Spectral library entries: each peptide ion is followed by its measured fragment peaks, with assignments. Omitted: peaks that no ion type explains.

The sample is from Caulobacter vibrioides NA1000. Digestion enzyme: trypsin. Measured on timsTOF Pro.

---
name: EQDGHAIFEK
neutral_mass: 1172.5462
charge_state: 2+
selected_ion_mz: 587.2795
mz_values: [1173.555, 916.453, 733.327, 423.223, 607.346, 620.241, 1044.511, 801.425, 549.204, 536.309, 880.390, 751.337, 744.405, 898.407, 638.251, 567.216, 1009.443, 355.122, 1026.507, 539.218, 276.154, 381.151, 610.258, 240.097, 723.342]
intensity_values: [100, 16, 8, 8, 8, 6, 5, 5, 5, 5, 5, 5, 4, 4, 4, 4, 3, 3, 3, 2, 2, 2, 1, 1, 1]
annotation: ["p", "y8", "b7-H2O", "y3", "y5", "b6-H2O", "y9", "y7", "b5-H2O", "y4", "b8-H2O", "b7", "y6", "b8", "b6", "b5", "b9-H2O", "b3-H2O", "y9-H2O", "a5", "y2", "int DGHA", "a6", "b2-H2O", "a7"]
Est. probability: 0.99

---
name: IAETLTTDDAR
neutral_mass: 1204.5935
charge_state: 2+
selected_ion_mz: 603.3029
mz_values: [678.304, 791.380, 892.436, 1021.479, 577.263, 1092.530, 415.220, 594.297, 397.205, 387.225, 246.158, 537.756, 538.246, 874.436, 314.171, 528.297, 476.214, 229.127, 1074.509, 942.437, 773.379, 712.386]
intensity_values: [100, 79, 60, 49, 38, 26, 19, 18, 14, 11, 11, 11, 11, 10, 9, 8, 7, 6, 6, 5, 5, 5]
annotation: ["y6", "y7", "y8", "y9", "y5", "y10", "b4", "p-H2O++", "b4-H2O", "a4", "y2", "y10-H2O++", "y10-NH3++", "y8-H2O", "b3", "b5", "y4", "y2-NH3", "y10-H2O", "b9-H2O", "y7-H2O", "b7-H2O"]
Est. probability: 0.99

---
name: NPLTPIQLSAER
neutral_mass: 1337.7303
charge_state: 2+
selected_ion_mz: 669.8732
mz_values: [913.508, 1014.558, 703.364, 325.184, 426.232, 409.209, 1127.629, 612.854, 816.453, 312.190, 507.777, 564.319, 408.227, 307.177, 636.371, 575.312]
intensity_values: [100, 18, 17, 15, 14, 10, 10, 10, 5, 5, 5, 4, 4, 4, 3, 3]
annotation: ["y8", "y9", "y6", "b3", "b4", "b4-NH3", "y10", "y11++", "y7", "int PLT", "y9++", "y10++", "b4-H2O", "b3-H2O", "b6", "y5"]
Est. probability: 0.99

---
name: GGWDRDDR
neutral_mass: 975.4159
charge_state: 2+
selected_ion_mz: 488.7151
mz_values: [976.425, 687.284, 290.146, 659.273, 802.309, 561.275, 451.690, 844.355, 544.245, 544.268, 416.160, 572.264]
intensity_values: [100, 16, 11, 7, 6, 3, 3, 2, 2, 2, 2, 1]
annotation: ["p", "b6", "y2", "y5-NH3", "b7", "y4", "y7-NH3++", "y6-H2O", "y4-NH3", "a5", "b4", "b5"]
Est. probability: 0.99